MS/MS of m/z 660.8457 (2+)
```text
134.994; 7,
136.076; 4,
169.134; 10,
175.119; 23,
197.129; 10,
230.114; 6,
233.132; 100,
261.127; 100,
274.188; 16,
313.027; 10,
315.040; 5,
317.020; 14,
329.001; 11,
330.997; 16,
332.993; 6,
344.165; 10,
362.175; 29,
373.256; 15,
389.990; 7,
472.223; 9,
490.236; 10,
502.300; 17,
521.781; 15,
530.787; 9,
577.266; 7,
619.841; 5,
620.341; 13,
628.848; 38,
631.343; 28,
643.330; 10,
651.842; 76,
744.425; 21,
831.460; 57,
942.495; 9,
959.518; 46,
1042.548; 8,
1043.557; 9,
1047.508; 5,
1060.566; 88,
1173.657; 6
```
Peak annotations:
* 175.119 = y1
* 274.188 = y2
* 373.256 = y3
* 502.300 = y4
* 631.343 = y5
* 744.425 = y6
* 831.460 = y7
* 959.518 = y8
* 1060.566 = y9
* 530.787 = y9++
* 1173.657 = y10
* 261.127 = b2
* 362.175 = b3
* 490.236 = b4
* 577.266 = b5
* 1047.508 = b9
* 942.495 = y8-NH3
* 1042.548 = y9-H2O
* 521.781 = y9-H2O++
* 197.129 = b2-CH4SO
* 344.165 = b3-H2O
* 472.223 = b4-H2O
* 233.132 = a2
* 628.848 = precursor-CH4SO++
* 651.842 = precursor-H2O++
* 230.114 = internal-TQ
* 1043.557 = y9-H2O 13C
Sequence: M[Oxidation]LTQSLEEVVR - very high
Mods: oxidation on M1; Chemical formula: C55H97N15O20S; Bond coverage: 10 of 10; Species: Homo sapiens; Residues whose order the peaks leave open: none

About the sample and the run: Sample origin: Homo sapiens. Acquired with HCD fragmentation.